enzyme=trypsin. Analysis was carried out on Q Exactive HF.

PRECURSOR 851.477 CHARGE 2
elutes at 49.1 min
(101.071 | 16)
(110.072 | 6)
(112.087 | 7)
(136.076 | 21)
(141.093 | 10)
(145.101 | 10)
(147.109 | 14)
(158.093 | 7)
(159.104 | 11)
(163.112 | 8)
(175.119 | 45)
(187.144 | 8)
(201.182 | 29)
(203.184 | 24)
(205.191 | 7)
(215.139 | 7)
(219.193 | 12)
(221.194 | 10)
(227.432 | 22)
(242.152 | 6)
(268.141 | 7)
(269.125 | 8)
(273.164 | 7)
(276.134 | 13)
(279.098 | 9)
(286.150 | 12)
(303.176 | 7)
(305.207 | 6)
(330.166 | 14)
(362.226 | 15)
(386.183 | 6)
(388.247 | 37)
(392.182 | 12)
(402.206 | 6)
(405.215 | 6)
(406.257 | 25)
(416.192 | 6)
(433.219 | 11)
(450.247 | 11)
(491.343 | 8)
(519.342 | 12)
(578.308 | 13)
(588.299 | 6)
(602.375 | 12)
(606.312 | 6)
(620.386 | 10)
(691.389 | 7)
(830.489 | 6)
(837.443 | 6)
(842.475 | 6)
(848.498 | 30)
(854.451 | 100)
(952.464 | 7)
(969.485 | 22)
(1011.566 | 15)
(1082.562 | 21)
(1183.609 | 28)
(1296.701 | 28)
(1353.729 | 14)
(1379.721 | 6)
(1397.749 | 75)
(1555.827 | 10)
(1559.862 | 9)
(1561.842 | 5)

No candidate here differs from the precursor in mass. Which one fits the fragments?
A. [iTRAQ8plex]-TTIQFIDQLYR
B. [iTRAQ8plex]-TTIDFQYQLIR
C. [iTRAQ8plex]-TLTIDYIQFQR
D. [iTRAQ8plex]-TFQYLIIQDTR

Answer: C
Counting the matched b and y ions gives 5 for A, 5 for B, 15 for C and 3 for D.

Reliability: 0.99
Fragment ions:
- y6+, 854.451
- y1+, 175.119
- b5+, 848.498
- y9+, 1183.609
- y10+, 1296.701
- b1+, 406.257
- y7+, 969.485
- imm. Y, 136.076
- y8+, 1082.562
- imm. Q, 101.071
- b6+, 1011.566
- internal-TID, 330.166
- y4+, 578.308
- internal-QF, 276.134
- b2+, 519.342
- internal-IDY, 392.182
- b3-H2O+, 602.375
- y2-NH3+, 286.150
- y3+, 450.247
- y3-NH3+, 433.219
- b3+, 620.386
- internal-DY, 279.098
- internal-LT-CO, 187.144
- a2+, 491.343
- internal-LT, 215.139
- y5+, 691.389
- y1-NH3+, 158.093
- y2+, 303.176
- y7-NH3+, 952.464
- imm. R-NH3, 112.087
- b5-H2O+, 830.489
- parent-H2O++, 842.475
- internal-YIQ, 405.215
- internal-IQ, 242.152